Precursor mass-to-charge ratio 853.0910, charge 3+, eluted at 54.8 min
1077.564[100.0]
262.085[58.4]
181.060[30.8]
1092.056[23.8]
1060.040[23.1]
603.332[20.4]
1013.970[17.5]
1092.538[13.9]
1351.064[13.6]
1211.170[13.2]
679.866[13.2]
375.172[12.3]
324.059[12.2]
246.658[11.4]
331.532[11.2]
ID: NM[Oxidation]IGQLQFEQM[Oxidation]KPGSYLINASR, probability 60% or other, probability 40%
Labelled peaks: y10+ at 1077.56; y11++ at 603.33; y19++ at 1092.06; b2+ at 262.09; b3+ at 375.17; y19-CH4SO++ at 1060.04

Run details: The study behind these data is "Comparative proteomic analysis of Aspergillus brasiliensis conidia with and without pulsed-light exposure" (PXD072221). Sample origin: Aspergillus brasiliensis CBS 101740. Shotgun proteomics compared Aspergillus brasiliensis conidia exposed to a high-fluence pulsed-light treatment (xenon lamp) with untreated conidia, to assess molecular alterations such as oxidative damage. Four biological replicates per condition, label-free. Conditions of this sample: strain: CBS 101740; material: conidia; treatment: untreated control; dose: 0 J/cm2. Enzyme used for proteolysis: trypsin. Instrument | Q Exactive HF.